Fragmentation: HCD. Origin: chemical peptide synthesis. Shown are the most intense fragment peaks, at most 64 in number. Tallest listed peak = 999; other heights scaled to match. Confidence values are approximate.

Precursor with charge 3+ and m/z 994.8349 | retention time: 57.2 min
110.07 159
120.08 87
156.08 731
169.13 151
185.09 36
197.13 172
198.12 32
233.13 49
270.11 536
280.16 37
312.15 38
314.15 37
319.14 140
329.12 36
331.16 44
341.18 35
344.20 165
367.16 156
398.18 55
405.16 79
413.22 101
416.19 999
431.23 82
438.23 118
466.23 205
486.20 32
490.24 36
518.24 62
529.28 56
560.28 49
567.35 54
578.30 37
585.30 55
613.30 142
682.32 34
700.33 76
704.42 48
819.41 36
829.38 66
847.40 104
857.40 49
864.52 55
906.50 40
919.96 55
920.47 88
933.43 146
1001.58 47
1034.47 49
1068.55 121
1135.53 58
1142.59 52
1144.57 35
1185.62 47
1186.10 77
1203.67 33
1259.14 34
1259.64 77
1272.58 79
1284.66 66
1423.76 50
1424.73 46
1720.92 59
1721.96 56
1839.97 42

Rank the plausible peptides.
PGDPVFSFPSLPKDLLHTTPC[Carbamidomethyl]FIPYH (confidence 0.99)

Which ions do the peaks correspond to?
156.08 (y1), 319.14 (y2), 416.19 (y3), 529.28 (y4), 933.43 (y7), 1034.47 (y8), 1135.53 (y9), 1272.58 (y10), 919.96 (y15++), 1068.55 (y18++), 1259.14 (y21++), 270.11 (b3), 367.16 (b4), 466.23 (b5), 613.30 (b6), 700.33 (b7), 847.40 (b8), 1144.57 (b11), 398.18 (y3-H2O), 682.32 (b7-H2O), 829.38 (b8-H2O), 438.23 (a5), 585.30 (a6), 169.13 (int PV-CO), 185.09 (int PS), 197.13 (int PV), 312.15 (int DPV), 341.18 (int PKD), 344.20 (int PVF), 405.16 (int PC[Carbamidomethyl]F), 431.23 (int PVFS), 518.24 (int PC[Carbamidomethyl]FI), 567.35 (int PKDLL), 578.30 (int PVFSF), 110.07 (immonium H), 120.08 (immonium F), 920.47 (y15++ isotope), 1259.64 (y21++ isotope)

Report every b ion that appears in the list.
b3, b4, b5, b6, b7, b8 and b11.

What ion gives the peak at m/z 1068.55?
m/z 1068.55 is y18++: the last 18 residues (PSLPKDLLHTTPCFIPYH), charge 2+.

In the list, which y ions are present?
y1, y2, y3, y4, y7, y8, y9, y10, y15, y18 and y21.